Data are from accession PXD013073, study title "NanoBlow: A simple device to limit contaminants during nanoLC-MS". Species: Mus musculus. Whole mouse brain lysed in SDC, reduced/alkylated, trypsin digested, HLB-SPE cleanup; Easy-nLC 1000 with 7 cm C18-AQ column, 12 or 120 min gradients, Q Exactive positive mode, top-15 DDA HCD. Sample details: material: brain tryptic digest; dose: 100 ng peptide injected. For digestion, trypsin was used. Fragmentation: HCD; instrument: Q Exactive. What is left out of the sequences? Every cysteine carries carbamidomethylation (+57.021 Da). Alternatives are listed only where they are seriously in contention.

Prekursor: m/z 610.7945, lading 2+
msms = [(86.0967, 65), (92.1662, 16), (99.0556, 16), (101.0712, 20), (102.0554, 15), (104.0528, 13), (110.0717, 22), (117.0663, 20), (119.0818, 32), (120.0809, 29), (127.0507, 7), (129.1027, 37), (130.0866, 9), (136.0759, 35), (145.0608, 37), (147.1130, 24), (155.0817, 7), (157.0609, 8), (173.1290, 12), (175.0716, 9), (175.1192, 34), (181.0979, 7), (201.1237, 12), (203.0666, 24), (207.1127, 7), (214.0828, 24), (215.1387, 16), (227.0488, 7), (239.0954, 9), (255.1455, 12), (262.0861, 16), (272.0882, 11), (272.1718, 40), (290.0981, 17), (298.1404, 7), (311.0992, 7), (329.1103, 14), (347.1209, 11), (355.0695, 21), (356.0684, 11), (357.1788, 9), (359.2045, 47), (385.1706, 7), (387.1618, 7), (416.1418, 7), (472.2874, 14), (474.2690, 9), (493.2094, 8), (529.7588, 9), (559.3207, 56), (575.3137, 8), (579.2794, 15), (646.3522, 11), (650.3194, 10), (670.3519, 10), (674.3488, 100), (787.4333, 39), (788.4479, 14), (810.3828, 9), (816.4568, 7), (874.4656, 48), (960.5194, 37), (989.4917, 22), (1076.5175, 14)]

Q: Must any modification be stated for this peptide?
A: No.

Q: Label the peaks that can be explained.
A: 175.1192 is y1; 272.1718 is y2; 359.2045 is y3; 472.2874 is y4; 559.3207 is y5; 674.3488 is y6; 787.4333 is y7; 874.4656 is y8; 989.4917 is y9; 1076.5175 is y10; 145.0608 is b2; 347.1209 is b4; 255.1455 is y2-NH3; 529.7588 is y10-H2O++; 127.0507 is b2-H2O; 214.0828 is b3-H2O; 329.1103 is b4-H2O; 416.1418 is b5-H2O; 117.0663 is a2; 157.0609 is int(SS-H2O); 173.1290 is int(SL-CO); 175.0716 is int(SS); 201.1237 is int(SL); 203.0666 is int(SD); 272.0882 is int(SSD-H2O); 290.0981 is int(SSD); 86.0967 is imm(L/I)

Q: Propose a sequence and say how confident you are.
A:
1) GSSDSLDSLSPR (almost certain)

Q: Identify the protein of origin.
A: Neurabin-1 (Ppp1r9a, H3BJD6), residues 183 to 194.

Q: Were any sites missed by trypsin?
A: No missed cleavages.